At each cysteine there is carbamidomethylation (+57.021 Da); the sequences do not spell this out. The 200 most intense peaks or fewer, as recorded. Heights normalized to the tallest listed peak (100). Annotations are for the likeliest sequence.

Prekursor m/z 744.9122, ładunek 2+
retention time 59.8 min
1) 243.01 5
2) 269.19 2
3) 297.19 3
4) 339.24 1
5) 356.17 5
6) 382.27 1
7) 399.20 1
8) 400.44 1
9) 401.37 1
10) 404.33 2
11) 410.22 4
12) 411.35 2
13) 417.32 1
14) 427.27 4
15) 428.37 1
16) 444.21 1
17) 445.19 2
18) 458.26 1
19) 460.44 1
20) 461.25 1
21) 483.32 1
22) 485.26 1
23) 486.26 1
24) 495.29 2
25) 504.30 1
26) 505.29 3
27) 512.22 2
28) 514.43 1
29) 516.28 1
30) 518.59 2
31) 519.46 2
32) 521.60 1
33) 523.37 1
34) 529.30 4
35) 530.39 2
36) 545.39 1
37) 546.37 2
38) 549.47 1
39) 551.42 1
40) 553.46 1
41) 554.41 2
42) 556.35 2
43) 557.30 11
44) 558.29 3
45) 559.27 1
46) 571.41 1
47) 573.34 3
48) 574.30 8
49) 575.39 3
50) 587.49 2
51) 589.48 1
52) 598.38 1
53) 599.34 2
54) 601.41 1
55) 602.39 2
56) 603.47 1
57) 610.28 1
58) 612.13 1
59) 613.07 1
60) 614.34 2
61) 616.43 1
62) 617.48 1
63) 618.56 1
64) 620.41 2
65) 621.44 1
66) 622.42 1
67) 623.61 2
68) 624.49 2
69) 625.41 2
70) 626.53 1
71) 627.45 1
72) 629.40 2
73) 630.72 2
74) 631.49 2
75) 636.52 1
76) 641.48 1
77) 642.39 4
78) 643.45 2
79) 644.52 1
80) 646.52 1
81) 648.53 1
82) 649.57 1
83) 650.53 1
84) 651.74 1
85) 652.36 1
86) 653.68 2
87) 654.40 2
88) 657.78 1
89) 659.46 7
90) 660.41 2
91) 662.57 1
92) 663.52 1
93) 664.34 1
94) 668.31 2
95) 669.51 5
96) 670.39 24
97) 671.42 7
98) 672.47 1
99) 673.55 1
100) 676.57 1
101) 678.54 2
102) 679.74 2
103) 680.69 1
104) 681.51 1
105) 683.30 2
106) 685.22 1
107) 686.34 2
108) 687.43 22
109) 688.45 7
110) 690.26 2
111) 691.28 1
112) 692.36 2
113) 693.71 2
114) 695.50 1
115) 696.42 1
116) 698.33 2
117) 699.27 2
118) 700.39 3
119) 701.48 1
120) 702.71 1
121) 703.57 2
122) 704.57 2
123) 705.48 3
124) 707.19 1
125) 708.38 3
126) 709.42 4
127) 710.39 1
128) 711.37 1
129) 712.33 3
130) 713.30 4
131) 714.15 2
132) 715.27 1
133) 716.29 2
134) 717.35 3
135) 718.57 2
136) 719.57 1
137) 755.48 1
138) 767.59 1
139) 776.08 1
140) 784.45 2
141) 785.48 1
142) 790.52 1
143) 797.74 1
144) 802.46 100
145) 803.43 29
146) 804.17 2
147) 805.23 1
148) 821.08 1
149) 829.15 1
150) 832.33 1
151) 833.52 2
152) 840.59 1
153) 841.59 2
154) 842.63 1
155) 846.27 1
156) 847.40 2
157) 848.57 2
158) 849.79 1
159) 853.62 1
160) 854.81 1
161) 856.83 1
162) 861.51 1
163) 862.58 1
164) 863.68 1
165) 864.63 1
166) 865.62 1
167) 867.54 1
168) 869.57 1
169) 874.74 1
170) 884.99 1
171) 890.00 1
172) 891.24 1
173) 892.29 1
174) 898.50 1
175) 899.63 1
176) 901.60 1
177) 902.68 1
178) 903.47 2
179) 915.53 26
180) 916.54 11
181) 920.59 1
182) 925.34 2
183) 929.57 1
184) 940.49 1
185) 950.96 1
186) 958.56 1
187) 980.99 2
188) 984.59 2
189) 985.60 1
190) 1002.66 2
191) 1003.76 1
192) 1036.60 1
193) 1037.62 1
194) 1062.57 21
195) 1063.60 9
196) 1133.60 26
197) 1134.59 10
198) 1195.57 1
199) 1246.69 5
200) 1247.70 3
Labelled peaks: 505.29 -> y5; 705.48 -> y7; 802.46 -> y8; 915.53 -> y9; 1062.57 -> y10; 1133.60 -> y11; 1246.69 -> y12; 243.01 -> b3; 356.17 -> b4; 427.27 -> b5; 574.30 -> b6; 687.43 -> b7; 410.22 -> b5-NH3; 556.35 -> b6-H2O; 557.30 -> b6-NH3; 669.51 -> b7-H2O; 670.39 -> b7-NH3; 428.37 -> b5 isotope; 558.29 -> b6-NH3 isotope; 575.39 -> b6 isotope; 671.42 -> b7-NH3 isotope; 803.43 -> y8 isotope; 916.54 -> y9 isotope; 1063.60 -> y10 isotope; 1134.59 -> y11 isotope; 1247.70 -> y12 isotope
Top candidate: NGAIAFIPSLTAGTR (high)
Modified residues: none; Molecular formula: C66H109N19O20; Calculated mass: 1487.8096 Da; Mass error: +0.1 ppm; Intensity explained: 56%; Backbone bonds with an ion: 7 of 14; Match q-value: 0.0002; Neutral mass: 1487.810 Da

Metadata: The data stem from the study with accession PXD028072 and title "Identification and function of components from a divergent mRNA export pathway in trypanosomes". The material is from Trypanosoma cruzi Dm28c. Experimental condition: strain: Dm28c; genotype: wild type. Proteins were cut into peptides with trypsin. What were the spectra measured on? LTQ Orbitrap XL ETD. Fragment masses are of low resolution, good to about 0.5 m/z.